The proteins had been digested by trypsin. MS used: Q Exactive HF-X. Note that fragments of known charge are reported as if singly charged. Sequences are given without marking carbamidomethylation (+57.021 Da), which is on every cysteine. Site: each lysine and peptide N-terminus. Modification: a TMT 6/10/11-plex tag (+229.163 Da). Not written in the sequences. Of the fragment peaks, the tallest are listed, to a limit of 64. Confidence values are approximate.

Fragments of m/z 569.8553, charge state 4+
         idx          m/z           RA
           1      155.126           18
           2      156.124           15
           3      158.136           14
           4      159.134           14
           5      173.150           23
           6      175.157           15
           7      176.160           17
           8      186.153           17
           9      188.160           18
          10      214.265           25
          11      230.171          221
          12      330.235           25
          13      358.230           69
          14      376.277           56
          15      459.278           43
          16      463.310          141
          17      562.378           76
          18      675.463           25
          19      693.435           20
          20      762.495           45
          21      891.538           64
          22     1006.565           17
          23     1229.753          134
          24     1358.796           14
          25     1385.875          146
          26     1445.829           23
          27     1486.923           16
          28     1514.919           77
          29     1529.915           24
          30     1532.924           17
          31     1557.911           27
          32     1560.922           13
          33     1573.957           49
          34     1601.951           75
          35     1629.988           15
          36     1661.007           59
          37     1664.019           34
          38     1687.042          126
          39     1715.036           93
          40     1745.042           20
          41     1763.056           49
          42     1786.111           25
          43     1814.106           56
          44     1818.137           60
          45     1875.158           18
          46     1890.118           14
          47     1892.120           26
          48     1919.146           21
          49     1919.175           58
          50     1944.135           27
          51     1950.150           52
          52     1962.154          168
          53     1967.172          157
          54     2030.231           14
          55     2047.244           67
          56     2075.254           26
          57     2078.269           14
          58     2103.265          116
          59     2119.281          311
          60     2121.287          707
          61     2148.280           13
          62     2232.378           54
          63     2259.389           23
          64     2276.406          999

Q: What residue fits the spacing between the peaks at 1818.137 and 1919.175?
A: The gap is 101.038, which matches threonine (T), residue mass 101.048.

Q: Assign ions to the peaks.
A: 376.277 = y1+ +K; 463.310 = y2+ +S; 562.378 = y3+ +V; 675.463 = y4+ +L; 762.495 = y5+ +S; 891.538 = y6+ +E; 1006.565 = y7+ +D; 1818.137 = y10+ +PKK; 1919.175 = y11+ +T; 358.230 = b1+ +Q; 459.278 = b2+ +T; 1385.875 = b6+; 1514.919 = b7+ +E; 1601.951 = b8+ +S; 1715.036 = b9+ +L; 1814.106 = b10+ +V; 330.235 = a1+; 1486.923 = a7+; 1573.957 = a8+; 1687.042 = a9+; 1786.111 = a10+; 2276.406 = p+; 230.171 = whole tag

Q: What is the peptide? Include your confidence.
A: QTPKKDESLVSK
P(correct): 99%

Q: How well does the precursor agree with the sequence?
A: That is an error of -0.1 ppm, since the calculated m/z is 569.8553.

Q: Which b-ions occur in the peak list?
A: b1, b2, b6, b7, b8, b9 and b10.